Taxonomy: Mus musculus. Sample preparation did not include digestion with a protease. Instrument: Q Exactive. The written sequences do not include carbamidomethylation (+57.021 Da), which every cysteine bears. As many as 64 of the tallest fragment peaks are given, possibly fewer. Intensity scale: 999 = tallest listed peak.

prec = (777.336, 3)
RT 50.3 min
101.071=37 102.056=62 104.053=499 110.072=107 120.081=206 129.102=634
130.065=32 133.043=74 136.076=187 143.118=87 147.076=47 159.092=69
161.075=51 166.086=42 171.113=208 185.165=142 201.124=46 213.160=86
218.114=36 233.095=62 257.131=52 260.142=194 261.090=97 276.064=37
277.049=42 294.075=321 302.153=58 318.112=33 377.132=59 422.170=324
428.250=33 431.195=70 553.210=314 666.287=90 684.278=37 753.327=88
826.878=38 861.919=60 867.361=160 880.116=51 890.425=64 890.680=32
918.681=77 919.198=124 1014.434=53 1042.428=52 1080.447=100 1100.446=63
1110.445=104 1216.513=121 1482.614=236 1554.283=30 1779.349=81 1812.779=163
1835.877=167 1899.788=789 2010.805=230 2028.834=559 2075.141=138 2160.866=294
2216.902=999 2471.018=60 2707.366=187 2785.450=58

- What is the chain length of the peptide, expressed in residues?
  The peptide is 20 residues long.

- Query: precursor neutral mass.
  Mass (neutral) 2328.986 Da, computed as (m/z − 1.00728) × 3.

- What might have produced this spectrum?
  LGMESCGIHETTFNSIMKCD (99%)

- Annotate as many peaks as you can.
  imm(E) 102.056
imm(M) 104.053
imm(H) 110.072
imm(F) 120.081
imm(C(cam)) 133.043
a(2) 143.118
b(2) 171.113
int SI 201.124
int ME-CO 233.095
int MK 260.142
int ME 261.090
y(2)-H2O 276.064
y(2) 294.075
b(3) 302.153
int GME 318.112
y(3) 422.170
b(4) 431.195
y(4) 553.210
y(5) 666.287
y(6) 753.327
y(14)^2+ 826.878
y(7) 867.361
y(8) 1014.434
y(18)^2+ 1080.447
y(19)-NH3^2+ 1100.446
y(10) 1216.513
y(12) 1482.614
y(15) 1812.779
y(16) 1899.788
y(17)-H2O 2010.805
y(17) 2028.834
y(19) 2216.902

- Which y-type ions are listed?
  y2, y3, y4, y5, y6, y7, y8, y10, y12, y14, y15, y16, y17, y18 and y19.

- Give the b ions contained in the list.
  b2, b3 and b4.